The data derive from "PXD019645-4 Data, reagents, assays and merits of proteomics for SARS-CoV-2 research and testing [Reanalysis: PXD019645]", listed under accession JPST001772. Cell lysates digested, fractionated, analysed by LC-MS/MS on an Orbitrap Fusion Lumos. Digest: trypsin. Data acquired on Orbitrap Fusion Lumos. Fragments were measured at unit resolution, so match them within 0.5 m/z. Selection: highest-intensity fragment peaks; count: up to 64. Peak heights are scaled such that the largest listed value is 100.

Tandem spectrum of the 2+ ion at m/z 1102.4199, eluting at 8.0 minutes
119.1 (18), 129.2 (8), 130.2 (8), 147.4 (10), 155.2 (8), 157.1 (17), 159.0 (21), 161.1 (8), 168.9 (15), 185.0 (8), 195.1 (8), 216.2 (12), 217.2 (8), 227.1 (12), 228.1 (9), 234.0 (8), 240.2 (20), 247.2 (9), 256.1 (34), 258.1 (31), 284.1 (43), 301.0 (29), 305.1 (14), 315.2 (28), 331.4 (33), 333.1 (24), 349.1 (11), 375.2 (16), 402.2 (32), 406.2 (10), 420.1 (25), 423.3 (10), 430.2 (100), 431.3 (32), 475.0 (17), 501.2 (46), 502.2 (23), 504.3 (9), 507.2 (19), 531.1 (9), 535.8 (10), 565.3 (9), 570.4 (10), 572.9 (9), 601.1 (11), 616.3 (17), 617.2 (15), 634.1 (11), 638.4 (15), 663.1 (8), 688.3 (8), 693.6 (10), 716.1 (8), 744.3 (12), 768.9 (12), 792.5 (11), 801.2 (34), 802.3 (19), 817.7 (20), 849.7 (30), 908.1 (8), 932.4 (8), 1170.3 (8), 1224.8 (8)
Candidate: TC(cam)SASPGC(cam)C(cam)GSM(ox)MGQDAPWK, 90%; TC(cam)SASPGC(cam)C(cam)GSMM(ox)GQDAPWK, 5%
Positional isomers that this scan does not fully resolve.
Explained intensity: 38%; Cleavages seen: 9 of 19; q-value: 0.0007; Precursor neutral mass: 2202.825 Da; Stretches of unproven order: T1-S3, P6-M12, M13-G14, W19-K20
Peak annotations (top candidate):
129.2: y(1)-18
159.0: imm. W
234.0: a(2)
315.2: y(2)-18
333.1: y(2)
349.1: b(3)
402.2: b(4)-18
420.1: b(4)
430.2: y(3)
431.3: y(3) iso1
501.2: y(4)
507.2: b(5)
616.3: y(5)
744.3: y(6)
801.2: y(7) or y(14)^2
932.4: y(8)